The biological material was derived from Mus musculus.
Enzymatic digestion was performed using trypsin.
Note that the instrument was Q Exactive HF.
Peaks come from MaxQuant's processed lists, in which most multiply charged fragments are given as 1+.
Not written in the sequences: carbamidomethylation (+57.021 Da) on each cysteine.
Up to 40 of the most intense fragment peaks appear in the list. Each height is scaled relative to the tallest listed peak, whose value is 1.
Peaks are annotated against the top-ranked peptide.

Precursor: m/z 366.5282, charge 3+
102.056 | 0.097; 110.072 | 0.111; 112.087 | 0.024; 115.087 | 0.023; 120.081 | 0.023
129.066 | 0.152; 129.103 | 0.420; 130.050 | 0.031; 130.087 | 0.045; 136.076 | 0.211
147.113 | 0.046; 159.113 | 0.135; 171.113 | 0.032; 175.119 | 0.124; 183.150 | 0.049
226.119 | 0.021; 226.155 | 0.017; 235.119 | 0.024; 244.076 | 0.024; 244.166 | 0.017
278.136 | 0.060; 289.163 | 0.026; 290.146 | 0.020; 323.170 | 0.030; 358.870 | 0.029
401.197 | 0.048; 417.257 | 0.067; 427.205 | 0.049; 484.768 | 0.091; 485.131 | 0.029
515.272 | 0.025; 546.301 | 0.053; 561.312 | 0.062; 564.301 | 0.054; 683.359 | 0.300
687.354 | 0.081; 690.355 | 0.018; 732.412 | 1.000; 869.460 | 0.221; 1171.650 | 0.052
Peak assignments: 102.056 (a1); 110.072 (imm H); 112.087 (imm R-NH3); 129.103 (y1-H2O); 130.050 (b1); 130.087 (y1-NH3); 147.113 (y1); 417.257 (y3); 484.768 (y8²⁺); 546.301 (y4); 683.359 (y5); 869.460 (y7)
Possible identities: {"(ac)-SVSVHENRK": "99%"}
Theoretical neutral mass: 1096.5625 Da
Bonds covered: 6 of 8
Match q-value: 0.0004
From protein: Ectoderm-neural cortex protein 1 (Enc1, O35709)
Species: Mus musculus
Precursor neutral mass: 1096.563 Da
Stretches of unproven order: S3-V4, N7-R8